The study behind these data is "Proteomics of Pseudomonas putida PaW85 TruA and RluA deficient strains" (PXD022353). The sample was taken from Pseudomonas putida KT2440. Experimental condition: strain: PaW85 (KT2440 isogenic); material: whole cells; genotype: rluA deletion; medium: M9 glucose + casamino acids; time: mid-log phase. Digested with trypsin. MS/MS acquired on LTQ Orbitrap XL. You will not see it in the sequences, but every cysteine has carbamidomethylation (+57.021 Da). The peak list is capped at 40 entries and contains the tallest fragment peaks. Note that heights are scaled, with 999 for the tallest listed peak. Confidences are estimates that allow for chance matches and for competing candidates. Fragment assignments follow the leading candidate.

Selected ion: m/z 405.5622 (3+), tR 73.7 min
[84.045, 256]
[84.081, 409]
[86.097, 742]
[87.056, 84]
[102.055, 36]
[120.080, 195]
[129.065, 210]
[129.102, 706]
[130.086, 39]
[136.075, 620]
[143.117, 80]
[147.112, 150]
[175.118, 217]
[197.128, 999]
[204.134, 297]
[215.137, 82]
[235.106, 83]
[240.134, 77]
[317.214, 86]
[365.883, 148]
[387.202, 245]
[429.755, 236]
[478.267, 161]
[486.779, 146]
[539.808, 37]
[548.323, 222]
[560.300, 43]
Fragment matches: 147.112 is y1 | 204.134 is y2 | 317.214 is y3 | 560.300 is y5 | 429.755 is y8++ | 486.779 is y9++ | 129.102 is y1-H2O | 130.086 is y1-NH3 | 478.267 is y9-NH3++ | 102.055 is a1 | 215.137 is a2 | 84.045 is Imm-E-H2O | 84.081 is Imm-K-NH3 | 86.097 is Imm-L/I | 87.056 is Imm-N
Proposed peptides: {"EINGLKNELGK": "99%"}
Mods: none; Elemental formula: C52H91N15O18; Monoisotopic mass: 1213.6667 Da; Precursor mass error: -1.5 ppm; Share of listed intensity explained: 53%; Bonds covered: 6 of 10; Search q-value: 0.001; From protein: Uncharacterized protein (PP_0641, Q88Q57); Measured neutral mass: 1213.665 Da